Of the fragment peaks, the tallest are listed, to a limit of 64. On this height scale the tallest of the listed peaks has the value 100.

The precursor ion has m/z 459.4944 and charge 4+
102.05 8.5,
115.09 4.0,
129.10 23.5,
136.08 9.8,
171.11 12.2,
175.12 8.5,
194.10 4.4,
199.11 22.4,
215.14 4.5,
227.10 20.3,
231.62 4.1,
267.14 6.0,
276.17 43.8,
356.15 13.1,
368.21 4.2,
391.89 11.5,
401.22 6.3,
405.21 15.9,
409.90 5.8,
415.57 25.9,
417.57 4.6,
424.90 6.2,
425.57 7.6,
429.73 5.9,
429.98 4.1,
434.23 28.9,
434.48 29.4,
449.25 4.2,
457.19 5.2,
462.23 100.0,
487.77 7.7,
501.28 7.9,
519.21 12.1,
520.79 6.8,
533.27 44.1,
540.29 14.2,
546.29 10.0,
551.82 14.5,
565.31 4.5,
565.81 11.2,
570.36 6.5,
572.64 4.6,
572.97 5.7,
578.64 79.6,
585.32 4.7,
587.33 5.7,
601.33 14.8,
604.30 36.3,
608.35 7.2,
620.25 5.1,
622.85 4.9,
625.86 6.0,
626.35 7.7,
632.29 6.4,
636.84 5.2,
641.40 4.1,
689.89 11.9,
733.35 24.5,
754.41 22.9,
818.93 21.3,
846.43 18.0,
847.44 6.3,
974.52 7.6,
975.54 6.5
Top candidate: TPEEYLKKLEAAGETR - 0.99
Bonds covered: 15 of 15 | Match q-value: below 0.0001 | Protein: Thioredoxin domain (Amuc_1841, B2UN47) | Residues: 135-150 | Observed mass: 1833.948 Da | Order not shown by the fragments: none
Fragment ions:
ion	m/z
y1	175.12
y2	276.17
y3	405.21
y4	462.23
y4^2+	231.62
y5	533.27
y5^2+	267.14
y6	604.30
y8	846.43
y9	974.52
y9^2+	487.77
y11^2+	608.35
y12^2+	689.89
y13^2+	754.41
y14^2+	818.93
y14^3+	546.29
y15^3+	578.64
y15^4+	434.23
b2	199.11
b4	457.19
b5	620.25
b6	733.35
b9^2+	551.82
b9^3+	368.21
y3-H2O^2+	194.10
a2	171.11
internal-PE	227.10
internal-PEE	356.15
internal-PEEY	519.21
internal-PEEYL	632.29
immonium E	102.05
immonium Y	136.08
y15^4+ M+1	434.48

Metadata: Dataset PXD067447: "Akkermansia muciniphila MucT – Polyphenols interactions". Derived from Akkermansia muciniphila ATCC BAA-835. The protease used was trypsin. Acquired on Orbitrap Exploris 480 with HCD.